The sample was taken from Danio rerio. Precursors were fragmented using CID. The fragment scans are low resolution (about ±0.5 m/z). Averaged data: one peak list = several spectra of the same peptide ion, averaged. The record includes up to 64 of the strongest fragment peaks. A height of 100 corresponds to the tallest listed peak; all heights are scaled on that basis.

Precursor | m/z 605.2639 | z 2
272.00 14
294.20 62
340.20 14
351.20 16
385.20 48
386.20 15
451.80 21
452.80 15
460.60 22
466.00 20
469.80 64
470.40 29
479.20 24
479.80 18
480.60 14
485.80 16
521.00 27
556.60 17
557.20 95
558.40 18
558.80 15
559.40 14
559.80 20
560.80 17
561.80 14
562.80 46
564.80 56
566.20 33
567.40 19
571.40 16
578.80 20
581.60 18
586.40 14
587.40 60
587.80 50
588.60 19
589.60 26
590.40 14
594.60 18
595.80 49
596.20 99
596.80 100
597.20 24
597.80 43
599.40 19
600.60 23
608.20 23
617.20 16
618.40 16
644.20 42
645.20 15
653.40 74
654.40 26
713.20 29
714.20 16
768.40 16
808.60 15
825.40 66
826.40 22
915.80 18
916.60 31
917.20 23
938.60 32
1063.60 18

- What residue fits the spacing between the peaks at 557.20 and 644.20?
  Gap of 87.00 observed, consistent with residue mass 87.03 for serine (S).

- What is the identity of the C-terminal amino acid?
  K, lysine.

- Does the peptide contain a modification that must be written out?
  Yes: cyclisation to pyroglutamate on Q1 and carbamidomethylation on C2.

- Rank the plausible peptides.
  Q[Gln->pyro-Glu]C[Carbamidomethyl]IGDSSGQFK - 0.99

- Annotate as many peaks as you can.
  * 294.20 = y2
* 479.20 = y4
* 566.20 = y5
* 653.40 = y6
* 768.40 = y7
* 825.40 = y8
* 938.60 = y9
* 469.80 = y9++
* 272.00 = b2
* 385.20 = b3
* 557.20 = b5
* 644.20 = b6
* 916.60 = b9
* 1063.60 = b10
* 713.20 = b7-H2O
* 596.20 = parent-H2O++
* 386.20 = b3 iso1
* 645.20 = b6 iso1
* 654.40 = y6 iso1
* 714.20 = b7-H2O iso1
* 826.40 = y8 iso1

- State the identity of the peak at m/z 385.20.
  m/z 385.20, ion b3, the first 3 residues (QCI), charge 1+.

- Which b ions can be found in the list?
  b2, b3, b5, b6, b9 and b10.

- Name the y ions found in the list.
  y2, y4, y5, y6, y7, y8 and y9.